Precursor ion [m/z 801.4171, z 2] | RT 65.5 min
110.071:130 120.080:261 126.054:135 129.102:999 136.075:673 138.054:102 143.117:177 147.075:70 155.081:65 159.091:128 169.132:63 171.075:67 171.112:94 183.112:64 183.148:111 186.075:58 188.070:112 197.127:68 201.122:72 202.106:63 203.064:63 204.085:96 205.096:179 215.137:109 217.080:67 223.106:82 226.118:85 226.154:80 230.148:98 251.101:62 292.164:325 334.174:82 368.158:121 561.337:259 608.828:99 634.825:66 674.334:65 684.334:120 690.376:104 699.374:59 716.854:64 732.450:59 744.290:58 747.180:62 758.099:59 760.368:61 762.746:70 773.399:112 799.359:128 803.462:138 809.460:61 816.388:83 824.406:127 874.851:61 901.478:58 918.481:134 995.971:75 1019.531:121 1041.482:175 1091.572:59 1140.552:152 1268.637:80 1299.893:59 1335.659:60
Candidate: GIYKVEIDTKSYW - 0.65 / GLYKVELDTKSYW - 0.30
Measured neutral mass: 1600.820 Da
Annotated peaks (best match): 205.096 y1 | 368.158 y2 | 684.334 y5 | 799.359 y6 | 1041.482 y8 | 1140.552 y9 | 1268.637 y10 | 634.825 y10(2+) | 171.112 b2 | 334.174 b3 | 561.337 b5 | 690.376 b6 | 803.462 b7 | 918.481 b8 | 1019.531 b9 | 699.374 b12(2+) | 608.828 b11-H2O(2+) | 143.117 a2 | 217.080 int. DT | 223.106 int. SY-CO | 230.148 int. TK | 251.101 int. SY | 292.164 int. YK | 136.075 imm(Y) | 159.091 imm(W)

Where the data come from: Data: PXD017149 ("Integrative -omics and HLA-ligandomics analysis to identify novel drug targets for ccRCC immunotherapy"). Organism(s): Homo sapiens. Experimental condition: material: tumor tissue; clinical group: clear cell renal cell carcinoma; extract: HLA class II peptides (Tü39 and L243 immunoprecipitation). Measurement was carried out with no protease digestion. The instrument in this experiment was LTQ Orbitrap; ions were fragmented by HCD.